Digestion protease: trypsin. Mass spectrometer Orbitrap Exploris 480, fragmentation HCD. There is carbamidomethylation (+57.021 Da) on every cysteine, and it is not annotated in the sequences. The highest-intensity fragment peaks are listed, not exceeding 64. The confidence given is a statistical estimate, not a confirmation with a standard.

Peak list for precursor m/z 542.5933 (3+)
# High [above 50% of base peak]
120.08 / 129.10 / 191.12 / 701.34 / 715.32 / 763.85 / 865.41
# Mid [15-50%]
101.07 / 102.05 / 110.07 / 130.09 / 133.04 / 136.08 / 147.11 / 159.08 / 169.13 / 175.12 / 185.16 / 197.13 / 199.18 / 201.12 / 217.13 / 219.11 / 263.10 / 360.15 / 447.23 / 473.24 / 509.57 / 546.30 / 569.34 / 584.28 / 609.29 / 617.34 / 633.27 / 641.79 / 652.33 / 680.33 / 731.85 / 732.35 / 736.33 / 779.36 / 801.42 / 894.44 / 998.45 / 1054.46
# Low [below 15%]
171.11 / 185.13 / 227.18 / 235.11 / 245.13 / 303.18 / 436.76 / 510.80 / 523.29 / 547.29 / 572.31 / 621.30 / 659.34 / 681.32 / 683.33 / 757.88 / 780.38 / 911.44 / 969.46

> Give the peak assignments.
101.07: Imm-Q
102.05: Imm-E
120.08: Imm-F
129.10: y(1)-H2O
130.09: y(1)-NH3
133.04: Imm-C(cam)
147.11: y(1)
169.13: a(2)
197.13: b(2)
360.15: int(PFD)
473.24: int(PFDI)
509.57: y(12)(3+)
523.29: y(4)
572.31: b(5)
584.28: y(9)(2+)
633.27: y(10)-NH3(2+)
641.79: y(10)(2+)
652.33: y(5)
683.33: y(11)-CH4SO(2+)
715.32: y(11)(2+)
731.85: y(12)-CH4SO(2+)
732.35: y(12)-CH4SO(2+)+i
763.85: y(12)(2+)
894.44: y(7)
1054.46: y(8)

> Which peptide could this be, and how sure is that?
- VPFDICNQEM[Oxidation]TKK: 99%